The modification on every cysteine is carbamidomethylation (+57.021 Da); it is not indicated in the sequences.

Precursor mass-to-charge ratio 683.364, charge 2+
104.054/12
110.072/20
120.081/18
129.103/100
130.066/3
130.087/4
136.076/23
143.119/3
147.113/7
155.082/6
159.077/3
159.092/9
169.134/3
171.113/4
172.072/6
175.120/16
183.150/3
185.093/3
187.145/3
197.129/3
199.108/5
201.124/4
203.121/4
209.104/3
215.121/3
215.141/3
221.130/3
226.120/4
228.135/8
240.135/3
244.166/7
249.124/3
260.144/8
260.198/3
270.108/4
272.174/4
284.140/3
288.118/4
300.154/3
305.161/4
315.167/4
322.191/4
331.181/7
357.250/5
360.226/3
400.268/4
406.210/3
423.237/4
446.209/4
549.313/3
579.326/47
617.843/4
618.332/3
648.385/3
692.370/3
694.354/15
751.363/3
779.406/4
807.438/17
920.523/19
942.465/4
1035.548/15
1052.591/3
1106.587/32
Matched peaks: 175.120 is y1+, 322.191 is y2+, 423.237 is y3+, 579.326 is y5+, 694.354 is y6+, 807.438 is y7+, 920.523 is y8+, 1035.548 is y9+, 1106.587 is y10+, 617.843 is y11++, 260.144 is b2+, 331.181 is b3+, 446.209 is b4+, 305.161 is y2-NH3+, 406.210 is y3-NH3+, 201.124 is internal VT, 221.130 is internal TF-CO, 249.124 is internal TF, 300.154 is internal ADL, 315.167 is internal KAD, 104.054 is immonium M, 120.081 is immonium F
Proposed peptides:
* MKADLLDGVTFR [very strong]
Modified residues: none | Chemical formula: C60H100N16O18S | Calculated monoisotopic mass: 1364.7122 Da | Explained intensity: 46% | Bond coverage: 10 of 11 | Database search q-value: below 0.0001 | Protein's organism: Neurospora crassa | Neutral mass: 1364.713 Da

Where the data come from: The specimen is from Neurospora crassa. Recorded for this sample: strain: FGSC 2489; genotype: wild type; medium: Vogel's salts, pre-grown on 2% sucrose; treatment: cellobiose; dose: 0.5%; time: 2 minute. Digestion enzyme: trypsin. Instrument | Q Exactive.